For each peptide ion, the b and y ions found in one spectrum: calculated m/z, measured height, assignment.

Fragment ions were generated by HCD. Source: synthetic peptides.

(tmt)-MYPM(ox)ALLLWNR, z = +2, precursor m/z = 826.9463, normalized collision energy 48
175.119;450 <y1>
289.162;110 <y2>
361.211;999 <b1>
475.241;90 <y3>
524.274;519 <b2>
588.325;90 <y4>
621.327;40 <b3>
701.409;50 <y5>
768.362;30 <b4>
814.493;40 <y6>
839.399;40 <b5>
885.531;70 <y7>

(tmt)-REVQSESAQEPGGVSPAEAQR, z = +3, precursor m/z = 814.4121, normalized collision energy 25
175.119;20 <y1>
336.177;10 <y6^2>
374.215;40 <y3>
379.693;10 <y7^2>
479.761;40 <b6^2>
523.277;20 <b7^2>
534.775;380 <y11^2>
558.796;40 <b8^2>
599.297;30 <y12^2>
622.825;170 <b9^2>
671.347;100 <y6>
687.347;999 <b10^2>
735.873;70 <b11^2>
758.379;140 <y7>
764.384;50 <b12^2>
792.894;60 <b13^2>
842.429;140 <b14^2>
857.448;20 <y8>
885.945;90 <b15^2>
914.469;30 <y9>
958.516;10 <b6>
971.490;60 <y10>
1034.511;50 <b18^2>
1045.548;10 <b7>
1068.543;549 <y11>
1070.029;10 <b19^2>
1116.585;30 <b8>
1134.059;20 <b20^2>
1197.586;60 <y12>
1244.643;50 <b9>
1325.644;20 <y13>
1373.686;180 <b10>

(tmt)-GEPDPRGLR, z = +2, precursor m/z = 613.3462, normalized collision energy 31
175.119;20 <y1>
299.693;30 <y5^2>
345.224;20 <y3>
405.733;10 <y7^2>
416.234;90 <b2>
598.378;759 <y5>
628.314;999 <b4>
810.458;50 <y7>
1051.573;10 <b8>

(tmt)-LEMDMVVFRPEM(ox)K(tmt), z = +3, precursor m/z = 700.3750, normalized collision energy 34
262.159;40 <y2^2>
343.254;567 <b1>
375.207;364 <y4^2>
376.276;364 <y1>
453.257;27 <y5^2>
472.297;378 <b2>
523.311;189 <y2>
526.792;40 <y6^2>
576.326;54 <y7^2>
603.337;95 <b3>
625.860;54 <y8^2>
675.859;959 <b9^2>
691.380;945 <y9^2>
718.364;999 <b4>
724.386;40 <b10^2>
748.894;54 <y10^2>
749.406;391 <y4>
788.907;297 <b11^2>
814.414;135 <y11^2>
849.405;203 <b5>
862.425;40 <b12^2>
878.935;149 <y12^2>
948.473;257 <b6>
1047.542;149 <b7>
1194.610;40 <b8>